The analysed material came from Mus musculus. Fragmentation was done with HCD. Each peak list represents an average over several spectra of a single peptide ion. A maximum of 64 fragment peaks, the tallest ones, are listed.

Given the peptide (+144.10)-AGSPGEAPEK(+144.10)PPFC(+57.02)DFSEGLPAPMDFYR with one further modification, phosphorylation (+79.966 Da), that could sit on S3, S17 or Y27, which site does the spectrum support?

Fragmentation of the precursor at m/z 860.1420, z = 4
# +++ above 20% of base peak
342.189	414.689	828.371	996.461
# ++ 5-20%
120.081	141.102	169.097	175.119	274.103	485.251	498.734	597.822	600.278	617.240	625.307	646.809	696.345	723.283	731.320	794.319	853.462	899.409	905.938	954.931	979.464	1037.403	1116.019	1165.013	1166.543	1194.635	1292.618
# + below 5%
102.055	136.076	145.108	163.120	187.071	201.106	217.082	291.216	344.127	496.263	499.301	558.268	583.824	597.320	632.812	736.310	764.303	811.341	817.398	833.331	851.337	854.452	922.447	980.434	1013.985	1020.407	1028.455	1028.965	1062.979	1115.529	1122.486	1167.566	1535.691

Modified at S3: (+144.10)-AGS(+79.97)PGEAPEK(+144.10)PPFC(+57.02)DFSEGLPAPMDFYR. b10^2+ at 646.809, b7 at 794.319 and b15^2+ at 954.931 can be matched with the modification on S3, but not with it on S17. The modification must be on S3, not on Y27, to fit y6^2+ at 414.689, y6 at 828.371 and y8 at 996.461.

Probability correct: 99%
Annotated peaks: 102.055 (imm. E), 120.081 (imm. F), 136.076 (imm. Y), 141.102 (int(AP-CO)), 145.108 (whole tag), 169.097 (int(AP)), 175.119 (y1), 187.071 (int(GE)), 217.082 (int(SE)), 274.103 (int(SEG)), 342.189 (b3-H3PO4), 344.127 (int(PMD)), 414.689 (y6^2+), 485.251 (y3), 496.263 (b5-H3PO4), 498.734 (y8^2+), 499.301 (int(PEK(+144.10))), 597.822 (b10-H3PO4^2+), 600.278 (y4), 617.240 (int(PPFC(+57.02)D)), 625.307 (b6-H3PO4), 646.809 (b10^2+), 696.345 (b7-H3PO4), 723.283 (b6), 731.320 (y5), 764.303 (int(PPFC(+57.02)DF)), 794.319 (b7), 811.341 (y6-NH3), 817.398 (b13^2+), 828.371 (y6), 899.409 (y7), 905.938 (b15-H3PO4^2+), 922.447 (b9-H3PO4), 954.931 (b15^2+), 996.461 (y8), 1020.407 (b9), 1028.455 (b16^2+), 1028.965 (b16^2+ 13C), 1062.979 (b17-H2O^2+), 1116.019 (b19-H3PO4^2+), 1165.013 (b19^2+), 1194.635 (b10-H3PO4), 1292.618 (b10)